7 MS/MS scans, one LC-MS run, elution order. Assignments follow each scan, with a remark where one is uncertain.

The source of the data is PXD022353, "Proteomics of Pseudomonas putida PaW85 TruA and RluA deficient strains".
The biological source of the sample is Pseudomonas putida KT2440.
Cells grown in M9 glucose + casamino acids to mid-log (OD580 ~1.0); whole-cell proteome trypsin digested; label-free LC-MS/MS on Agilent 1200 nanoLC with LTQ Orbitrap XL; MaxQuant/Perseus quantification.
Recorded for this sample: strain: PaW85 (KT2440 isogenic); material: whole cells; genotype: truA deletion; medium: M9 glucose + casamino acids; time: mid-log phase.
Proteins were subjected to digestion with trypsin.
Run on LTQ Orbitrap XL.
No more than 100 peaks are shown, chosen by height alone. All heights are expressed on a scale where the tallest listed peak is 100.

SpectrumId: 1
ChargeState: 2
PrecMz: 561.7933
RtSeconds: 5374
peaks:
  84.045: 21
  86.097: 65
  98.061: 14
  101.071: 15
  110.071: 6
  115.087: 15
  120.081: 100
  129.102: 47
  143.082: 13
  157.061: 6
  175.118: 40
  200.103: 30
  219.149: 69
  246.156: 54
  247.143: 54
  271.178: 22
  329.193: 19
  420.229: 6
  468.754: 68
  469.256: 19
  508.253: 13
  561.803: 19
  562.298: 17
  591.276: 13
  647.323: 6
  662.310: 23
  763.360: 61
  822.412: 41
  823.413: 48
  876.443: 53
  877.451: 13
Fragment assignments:
  175.118 y1 +R
  591.276 y5
  662.310 y6 +A
  763.360 y7 +T
  876.443 y8 +L
  247.143 b2 +VF
  219.149 a2
  84.045 E-H2O immonium
  86.097 L/I immonium
  120.081 F immonium
  877.451 y8+i
Peptide candidates: {"VFLTASAEER": "99%"}

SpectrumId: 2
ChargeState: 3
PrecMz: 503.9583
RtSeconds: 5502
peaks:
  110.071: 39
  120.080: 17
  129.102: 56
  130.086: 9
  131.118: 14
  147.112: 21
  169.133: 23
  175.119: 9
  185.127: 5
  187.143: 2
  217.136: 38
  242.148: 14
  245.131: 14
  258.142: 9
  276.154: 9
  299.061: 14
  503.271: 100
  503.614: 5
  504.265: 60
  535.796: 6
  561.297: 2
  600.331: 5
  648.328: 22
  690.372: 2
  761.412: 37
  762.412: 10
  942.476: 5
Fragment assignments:
  147.112 y1 +K
  600.331 y5
  942.476 y8 +VEN
  535.796 y9(2+) +K
  242.148 b2 +LQ
  129.102 y1-H2O
  130.086 y1-NH3
  258.142 y2-NH3
  690.372 y12-NH3(2+)
Peptide candidates: {"LQVVKVENPDLQK": "90%"}

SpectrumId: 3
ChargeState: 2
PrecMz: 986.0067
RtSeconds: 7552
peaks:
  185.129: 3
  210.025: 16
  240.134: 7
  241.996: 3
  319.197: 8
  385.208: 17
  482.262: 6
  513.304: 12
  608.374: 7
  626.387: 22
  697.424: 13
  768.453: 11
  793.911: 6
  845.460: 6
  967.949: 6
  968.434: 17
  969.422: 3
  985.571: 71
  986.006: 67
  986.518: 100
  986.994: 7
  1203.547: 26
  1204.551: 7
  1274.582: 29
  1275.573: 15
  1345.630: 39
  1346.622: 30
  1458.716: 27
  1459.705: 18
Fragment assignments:
  319.197 y3 +TAK
  482.262 y4 +Y
  1203.547 y11
  1274.582 y12 +A
  1345.630 y13 +A
  1458.716 y14 +L
  793.911 y15(2+) +K
  185.129 b2 +LA
  385.208 b4 +AE
  513.304 b5 +K
  626.387 b6 +L
  697.424 b7 +A
  768.453 b8 +A
  608.374 b6-H2O
  986.006 precursor(2+)
  1204.551 y11+i
  1346.622 y13+i
Peptide candidates: {"LAAEKLAAGTSEEAFYTAK": "90%"}

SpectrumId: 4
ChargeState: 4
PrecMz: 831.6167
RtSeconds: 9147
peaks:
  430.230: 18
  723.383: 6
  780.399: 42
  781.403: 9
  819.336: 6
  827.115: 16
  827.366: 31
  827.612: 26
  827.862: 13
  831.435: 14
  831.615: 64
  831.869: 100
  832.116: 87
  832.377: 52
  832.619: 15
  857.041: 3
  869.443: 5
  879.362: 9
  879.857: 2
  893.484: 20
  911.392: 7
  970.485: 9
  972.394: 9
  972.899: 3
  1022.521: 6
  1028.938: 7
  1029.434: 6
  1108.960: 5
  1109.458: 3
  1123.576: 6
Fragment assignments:
  430.230 y4
  869.443 y7 +LYY
  970.485 y8 +T
  879.362 b15(2+)
  972.394 b16(2+) +W
  1028.938 b17(2+) +L
  1108.960 b18(2+) +C(cam)
  827.115 precursor-H2O(4+)
  827.366 precursor-NH3(4+)
  831.615 precursor(4+)
  827.612 precursor-NH3(4+)+i
  827.862 precursor-NH3(4+)+2i
  831.869 precursor(4+)+i
  832.116 precursor(4+)+2i
  879.857 b15(2+)+i
  972.899 b16(2+)+i
  1029.434 b17(2+)+i
  1109.458 b18(2+)+i
Peptide candidates: {"GAHAREDFEDRDDENWLC(cam)HTLYYPGEK": "90%"}

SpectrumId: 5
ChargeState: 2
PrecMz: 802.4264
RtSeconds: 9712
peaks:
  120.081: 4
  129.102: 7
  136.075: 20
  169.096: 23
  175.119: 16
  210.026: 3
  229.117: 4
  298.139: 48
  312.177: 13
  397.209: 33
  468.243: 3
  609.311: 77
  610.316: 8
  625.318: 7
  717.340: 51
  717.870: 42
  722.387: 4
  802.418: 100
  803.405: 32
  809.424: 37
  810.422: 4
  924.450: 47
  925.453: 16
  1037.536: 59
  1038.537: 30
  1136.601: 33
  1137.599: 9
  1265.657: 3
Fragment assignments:
  175.119 y1 +R
  312.177 y2 +H
  609.311 y5 +PAE
  722.387 y6 +L
  809.424 y7 +S
  924.450 y8 +D
  1037.536 y9 +L
  1136.601 y10 +V
  468.243 b5
  802.418 precursor(2+)
  169.096 int. PA
  229.117 int. EV
  298.139 int. PAE
  397.209 int. PAEV
  625.318 int. PAEVLD
  610.316 y5+i
  810.422 y7+i
  925.453 y8+i
  1038.537 y9+i
  1137.599 y10+i
Peptide candidates: {"GLPAEVLDSLPAEHR": "99%"}

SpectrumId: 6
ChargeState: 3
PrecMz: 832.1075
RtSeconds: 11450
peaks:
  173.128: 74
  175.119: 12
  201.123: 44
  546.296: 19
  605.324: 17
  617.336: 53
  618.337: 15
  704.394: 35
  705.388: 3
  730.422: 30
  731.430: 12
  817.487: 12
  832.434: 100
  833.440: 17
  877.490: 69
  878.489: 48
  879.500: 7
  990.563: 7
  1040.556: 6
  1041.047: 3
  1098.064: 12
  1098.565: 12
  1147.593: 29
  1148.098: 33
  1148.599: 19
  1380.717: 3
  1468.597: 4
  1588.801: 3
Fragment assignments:
  175.119 y1 +R
  605.324 y5
  704.394 y6 +V
  817.487 y7 +I
  1380.717 y12
  1588.801 y14 +HA
  1040.556 y19(2+)
  1098.064 y20(2+) +D
  1147.593 y21(2+) +V
  201.123 b2 +TV
  173.128 a2
  1098.565 y20(2+)+i
  1148.098 y21(2+)+i
  1148.599 y21(2+)+2i
Peptide candidates: {"TVVDGIAHIHASFNNTIVTITDR": "90%"}

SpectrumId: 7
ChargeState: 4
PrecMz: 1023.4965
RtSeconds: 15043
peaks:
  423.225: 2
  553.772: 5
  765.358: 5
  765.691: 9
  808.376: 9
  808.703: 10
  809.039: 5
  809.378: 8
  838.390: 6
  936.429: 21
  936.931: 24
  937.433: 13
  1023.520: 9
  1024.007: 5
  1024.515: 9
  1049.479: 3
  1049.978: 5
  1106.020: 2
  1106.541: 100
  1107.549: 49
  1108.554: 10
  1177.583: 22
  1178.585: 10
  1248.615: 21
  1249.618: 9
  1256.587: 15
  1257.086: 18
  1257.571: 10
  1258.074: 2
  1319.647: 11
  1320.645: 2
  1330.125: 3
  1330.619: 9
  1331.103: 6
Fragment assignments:
  1106.541 y10
  553.772 y10(2+)
  1177.583 y11 +A
  1248.615 y12 +A
  1319.647 y13 +A
  936.429 b19(2+)
  1049.479 b21(2+) +PE
  1106.020 b22(2+) +L
  1256.587 b25(2+) +TEA
  1330.125 b26(2+) +F
  936.931 b19(2+)+i
  937.433 b19(2+)+2i
  1049.978 b21(2+)+i
  1107.549 y10+i
  1108.554 y10+2i
  1178.585 y11+i
  1249.618 y12+i
  1257.086 b25(2+)+i
  1320.645 y13+i
Peptide candidates: {"C(cam)AGFIHKGNEGVMVGGDAAPELTEAFLAAAPSIAEAYEAR": "60%"}